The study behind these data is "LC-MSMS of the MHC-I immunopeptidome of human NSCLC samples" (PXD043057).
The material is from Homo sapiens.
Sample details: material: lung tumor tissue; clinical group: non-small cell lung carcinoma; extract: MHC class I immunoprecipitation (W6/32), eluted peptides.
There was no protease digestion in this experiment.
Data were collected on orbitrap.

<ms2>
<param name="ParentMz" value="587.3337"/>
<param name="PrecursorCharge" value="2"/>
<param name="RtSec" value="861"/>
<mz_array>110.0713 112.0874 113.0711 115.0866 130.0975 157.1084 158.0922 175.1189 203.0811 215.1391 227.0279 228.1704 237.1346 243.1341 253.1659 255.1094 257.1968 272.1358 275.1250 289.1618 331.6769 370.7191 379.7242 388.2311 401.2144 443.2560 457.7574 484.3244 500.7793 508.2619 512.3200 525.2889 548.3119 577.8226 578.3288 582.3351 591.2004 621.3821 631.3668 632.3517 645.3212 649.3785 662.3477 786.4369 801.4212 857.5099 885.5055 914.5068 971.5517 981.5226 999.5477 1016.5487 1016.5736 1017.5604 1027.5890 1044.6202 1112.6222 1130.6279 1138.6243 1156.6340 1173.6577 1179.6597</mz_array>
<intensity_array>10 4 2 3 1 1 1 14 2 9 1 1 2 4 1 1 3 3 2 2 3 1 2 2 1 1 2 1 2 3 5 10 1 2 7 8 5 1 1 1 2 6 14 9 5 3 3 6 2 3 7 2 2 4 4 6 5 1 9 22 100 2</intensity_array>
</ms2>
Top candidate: EILRHHVNR
Assignment confidence: 99%
Next best: none
Formula: C50H84N20O13 | Mass error: +0.1 ppm | Protein's organism: Homo sapiens | Neutral mass: 1172.653 Da | Residues the ladder does not order: L3-R4
Marked peaks: imm(H) 110.07, imm(R-NH3) 112.09, y1-H2O 157.11, y1-NH3 158.09, y1 175.12, a2 215.14, internal-HV 237.13, b2 243.13, y2-NH3 272.14, internal-HH 275.13, y2 289.16, y5 2+ 331.68, y3 388.23, y6-NH3 2+ 401.21, b7 2+ 443.26, y7-NH3 2+ 457.76, a4 484.32, y4-NH3 508.26, b4 512.32, y4 525.29, parent-H2O 2+ 578.33, a5 621.38, b5-H2O 631.37, b5-NH3 632.35, y5-NH3 645.32, b5 649.38, y5 662.35, b6 786.44, y6-NH3 801.42, a7 857.51, b7 885.51, y7-NH3 914.51, a8 971.55, b8 999.55, y8-NH3 1027.59, y8 1044.62, parent 1173.66